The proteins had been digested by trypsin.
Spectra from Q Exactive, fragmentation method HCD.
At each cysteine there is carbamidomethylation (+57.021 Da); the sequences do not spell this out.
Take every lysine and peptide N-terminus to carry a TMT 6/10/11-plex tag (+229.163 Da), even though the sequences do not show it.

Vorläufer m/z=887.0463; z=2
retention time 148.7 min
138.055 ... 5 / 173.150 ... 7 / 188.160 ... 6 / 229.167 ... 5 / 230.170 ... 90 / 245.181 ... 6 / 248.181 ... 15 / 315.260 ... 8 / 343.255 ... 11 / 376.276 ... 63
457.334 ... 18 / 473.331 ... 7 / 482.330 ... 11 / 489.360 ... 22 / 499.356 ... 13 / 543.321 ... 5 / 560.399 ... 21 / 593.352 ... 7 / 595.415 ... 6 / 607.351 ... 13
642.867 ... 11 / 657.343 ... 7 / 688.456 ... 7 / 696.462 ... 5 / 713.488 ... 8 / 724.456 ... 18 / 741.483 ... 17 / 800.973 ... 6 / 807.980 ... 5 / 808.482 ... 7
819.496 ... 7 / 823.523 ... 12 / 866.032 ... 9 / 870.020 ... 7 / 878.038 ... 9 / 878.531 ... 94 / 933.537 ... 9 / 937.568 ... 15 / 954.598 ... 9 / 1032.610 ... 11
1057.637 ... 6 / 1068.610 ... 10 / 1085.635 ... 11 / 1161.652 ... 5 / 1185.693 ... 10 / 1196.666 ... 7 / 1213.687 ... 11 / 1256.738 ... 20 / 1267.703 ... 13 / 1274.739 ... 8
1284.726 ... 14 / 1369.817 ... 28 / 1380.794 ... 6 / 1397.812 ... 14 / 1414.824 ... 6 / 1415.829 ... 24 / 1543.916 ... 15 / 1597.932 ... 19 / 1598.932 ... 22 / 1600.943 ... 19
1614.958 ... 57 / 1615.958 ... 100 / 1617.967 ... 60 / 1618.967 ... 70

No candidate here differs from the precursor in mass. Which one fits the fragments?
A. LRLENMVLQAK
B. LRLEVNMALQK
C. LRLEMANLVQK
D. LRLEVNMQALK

Select D (LRLEVNMQALK).

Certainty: 0.99
Interpreted peaks:
230.170  cleaved tag
315.260  a1
343.255  b1
376.276  y1
482.330  b2-17
489.360  y2
499.356  b2
543.321  b7^2
560.399  y3
595.415  b3-17
607.351  b8^2
642.867  b9^2
688.456  y4
713.488  a4
724.456  b4-17
741.483  b4
819.496  y5
823.523  b5-17
878.038  prec-18^2
878.531  prec-17^2
933.537  y6
937.568  b6-17
954.598  b6
1032.610  y7
1057.637  a7
1068.610  b7-17
1085.635  b7
1161.652  y8
1185.693  a8
1196.666  b8-17
1213.687  b8
1256.738  a9
1267.703  b9-17
1274.739  y9
1284.726  b9
1369.817  a10
1380.794  b10-17
1397.812  b10